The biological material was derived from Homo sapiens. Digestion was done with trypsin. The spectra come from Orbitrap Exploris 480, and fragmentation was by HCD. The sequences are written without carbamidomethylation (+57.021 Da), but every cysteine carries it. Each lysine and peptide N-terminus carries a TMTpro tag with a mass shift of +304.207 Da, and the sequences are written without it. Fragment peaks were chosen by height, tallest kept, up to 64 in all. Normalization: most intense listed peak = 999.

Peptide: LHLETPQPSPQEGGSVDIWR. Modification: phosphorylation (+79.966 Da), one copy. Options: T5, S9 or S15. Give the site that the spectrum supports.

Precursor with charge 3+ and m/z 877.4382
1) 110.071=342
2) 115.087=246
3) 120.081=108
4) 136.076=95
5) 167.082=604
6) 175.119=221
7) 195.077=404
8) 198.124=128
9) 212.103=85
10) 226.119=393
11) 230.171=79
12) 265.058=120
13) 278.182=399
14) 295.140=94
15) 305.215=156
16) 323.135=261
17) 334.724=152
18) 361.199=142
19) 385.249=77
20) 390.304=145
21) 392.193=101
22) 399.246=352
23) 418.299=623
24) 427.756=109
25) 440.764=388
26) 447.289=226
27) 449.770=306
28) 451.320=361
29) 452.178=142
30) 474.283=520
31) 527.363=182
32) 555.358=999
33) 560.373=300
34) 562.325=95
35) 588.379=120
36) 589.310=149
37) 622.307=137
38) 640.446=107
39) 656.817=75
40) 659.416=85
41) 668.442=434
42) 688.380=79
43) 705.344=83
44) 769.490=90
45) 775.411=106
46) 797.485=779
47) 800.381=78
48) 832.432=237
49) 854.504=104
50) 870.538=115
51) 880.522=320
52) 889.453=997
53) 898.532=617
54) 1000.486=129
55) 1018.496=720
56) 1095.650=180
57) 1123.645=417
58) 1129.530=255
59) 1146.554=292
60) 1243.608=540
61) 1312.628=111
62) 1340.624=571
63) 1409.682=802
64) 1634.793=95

S9, not T5, is consistent with b(5)++ at 449.770, b(5)+ at 898.532 and b(7)+ at 1123.645. Checked against y(8)+ at 889.453, y(9)+ at 1018.496 and y(11)+ at 1243.608: S9 fits, no fit for S15. site: S9 | peptide: LHLETPQPS(+79.97)PQEGGSVDIWR.

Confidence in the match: 99%
Annotation:
110.071 H immonium
175.119 y(1)+
198.124 internal PQ-CO
226.119 internal PQ
265.058 internal PS(+79.97)
278.182 b(2)++
305.215 cleaved tag
334.724 b(3)++
361.199 y(2)+
390.304 a(1)+
399.246 b(4)++
418.299 b(1)+
440.764 b(5)-H2O++
449.770 b(5)++
474.283 y(3)+
527.363 a(2)+
555.358 b(2)+
562.325 b(7)++
589.310 y(4)+
622.307 y(11)++
640.446 a(3)+
656.817 y(12)-H3PO4++
668.442 b(3)+
688.380 y(5)+
705.344 y(13)-H3PO4++
769.490 a(4)+
775.411 y(6)+
797.485 b(4)+
832.432 y(7)+
870.538 a(5)+
880.522 b(5)-H2O+
889.453 y(8)+
898.532 b(5)+
1000.486 y(9)-H2O+
1018.496 y(9)+
1095.650 a(7)+
1123.645 b(7)+
1129.530 y(10)-NH3+
1146.554 y(10)+
1243.608 y(11)+
1312.628 y(12)-H3PO4+
1409.682 y(13)-H3PO4+
1634.793 y(15)-H3PO4+